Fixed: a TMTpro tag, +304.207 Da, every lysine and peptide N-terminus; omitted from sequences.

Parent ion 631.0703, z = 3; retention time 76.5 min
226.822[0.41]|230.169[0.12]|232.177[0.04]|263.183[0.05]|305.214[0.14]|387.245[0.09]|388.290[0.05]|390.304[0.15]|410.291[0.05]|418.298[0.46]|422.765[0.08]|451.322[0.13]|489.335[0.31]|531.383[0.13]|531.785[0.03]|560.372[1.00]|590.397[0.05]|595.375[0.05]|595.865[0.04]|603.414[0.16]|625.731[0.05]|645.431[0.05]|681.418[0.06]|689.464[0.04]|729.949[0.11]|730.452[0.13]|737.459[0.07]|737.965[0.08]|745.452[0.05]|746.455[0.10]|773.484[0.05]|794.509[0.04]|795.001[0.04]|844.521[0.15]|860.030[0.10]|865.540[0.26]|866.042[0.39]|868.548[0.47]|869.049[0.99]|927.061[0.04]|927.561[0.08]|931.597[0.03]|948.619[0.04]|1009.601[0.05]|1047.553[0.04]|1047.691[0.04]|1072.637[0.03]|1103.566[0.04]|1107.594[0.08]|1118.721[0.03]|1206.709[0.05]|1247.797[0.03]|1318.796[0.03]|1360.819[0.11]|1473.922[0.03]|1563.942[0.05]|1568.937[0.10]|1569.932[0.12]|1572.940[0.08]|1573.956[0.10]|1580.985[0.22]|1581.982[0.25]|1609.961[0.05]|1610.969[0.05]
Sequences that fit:
#1 LINQAVEIVRK: firm
Mods: only the fixed ones
Precursor error: -1.1 ppm
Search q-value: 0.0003
Precursor neutral mass: 1890.189 Da
Order not shown by the fragments: I8-R10
Interpreted peaks: tag ion 305.214 | a1 390.304 | y4²⁺ 410.291 | b1 418.298 | y1 451.322 | b2 531.383 | y2-NH3 590.397 | b3 645.431 | y3-NH3 689.464 | y10²⁺ 737.459 | y10²⁺ M+1 737.965 | b4 773.484 | b5 844.521 | y5-NH3 931.597 | y5 948.619 | y6 1047.691 | b7 1072.637 | y7 1118.721 | y9 1360.819 | y10 1473.922

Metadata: Proteolysis: trypsin. Acquisition was done on Orbitrap Fusion Lumos.